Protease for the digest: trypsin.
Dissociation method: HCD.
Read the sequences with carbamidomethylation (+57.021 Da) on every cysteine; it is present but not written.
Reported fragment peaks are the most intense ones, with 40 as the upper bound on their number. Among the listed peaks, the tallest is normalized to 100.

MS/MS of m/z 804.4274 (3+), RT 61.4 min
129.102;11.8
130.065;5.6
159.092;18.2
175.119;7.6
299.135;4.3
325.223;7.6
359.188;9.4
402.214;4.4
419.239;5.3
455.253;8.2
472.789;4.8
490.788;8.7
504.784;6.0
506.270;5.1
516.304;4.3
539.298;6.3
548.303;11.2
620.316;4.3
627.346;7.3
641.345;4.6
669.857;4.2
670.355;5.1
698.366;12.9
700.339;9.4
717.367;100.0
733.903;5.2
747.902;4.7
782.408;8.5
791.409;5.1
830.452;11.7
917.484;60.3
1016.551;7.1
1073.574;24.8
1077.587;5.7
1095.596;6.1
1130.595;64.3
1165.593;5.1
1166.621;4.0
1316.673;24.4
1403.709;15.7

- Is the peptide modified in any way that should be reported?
  Yes. The peptide carries the following: oxidation on M8.

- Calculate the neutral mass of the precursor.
  Mass (neutral) 2410.260 Da, computed as (m/z − 1.00728) × 3.

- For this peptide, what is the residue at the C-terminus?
  Arginine [R].

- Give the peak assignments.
  717.367,y6+
1130.595,y11+
917.484,y8+
1073.574,y10+
1316.673,y12+
159.092,W immonium
1403.709,y13+
698.366,b13++
830.452,y7+
548.303,b10++
359.188,y6++
700.339,y6-NH3+
782.408,b15-H2O++
455.253,b8++
175.119,y1+
325.223,b3+
1016.551,y9+
539.298,b10-H2O++
1095.596,b10+
504.784,b9++
1077.587,b10-H2O+
419.239,y3+
791.409,b15++
506.270,y4+
670.355,b12++ 13C
747.902,b14++
641.345,b11++
402.214,y3-NH3+
620.316,y5+
299.135,int. PNS
669.857,b12++

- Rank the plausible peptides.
  1. KPVKHTAM[Oxidation]VSWGGVSIPNSPFR - 99%

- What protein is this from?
  Filamin-A (FLNA, P21333), residues 739 to 760.

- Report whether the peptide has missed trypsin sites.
  The peptide has 1, after K4.

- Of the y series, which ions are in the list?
  y1, y3, y4, y5, y6, y7, y8, y9, y10, y11, y12 and y13.